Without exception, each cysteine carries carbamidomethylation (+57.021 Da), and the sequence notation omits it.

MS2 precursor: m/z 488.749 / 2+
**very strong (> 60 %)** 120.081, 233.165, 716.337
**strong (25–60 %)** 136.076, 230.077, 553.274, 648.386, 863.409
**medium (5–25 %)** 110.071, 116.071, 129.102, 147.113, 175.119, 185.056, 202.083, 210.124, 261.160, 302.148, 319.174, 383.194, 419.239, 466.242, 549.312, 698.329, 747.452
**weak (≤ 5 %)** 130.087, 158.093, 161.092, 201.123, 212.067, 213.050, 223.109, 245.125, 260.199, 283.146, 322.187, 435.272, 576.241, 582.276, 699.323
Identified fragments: 175.119 (y(1)); 319.174 (y(3)); 466.242 (y(4)); 553.274 (y(5)); 716.337 (y(6)); 863.409 (y(7)); 261.160 (b(2)); 158.093 (y(1)-NH3); 245.125 (y(2)-NH3); 302.148 (y(3)-NH3); 698.329 (y(6)-H2O); 233.165 (a(2)); 120.081 (F immonium); 136.076 (Y immonium)
Best candidate: LFYSFGSR (prob. 99%)
Modified residues: none; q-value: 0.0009; Measured neutral mass: 975.483 Da

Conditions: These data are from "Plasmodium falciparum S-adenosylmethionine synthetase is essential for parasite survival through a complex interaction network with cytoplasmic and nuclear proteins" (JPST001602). Conditions of this sample: organism: Plasmodium falciparum; strain: NF54; extract: streptavidin pull-down of biotinylated proteins; method: nanoLC-MS/MS Orbitrap Exploris 480 DDA positive mode. enzyme=trypsin. For these spectra the fragmentation method was HCD.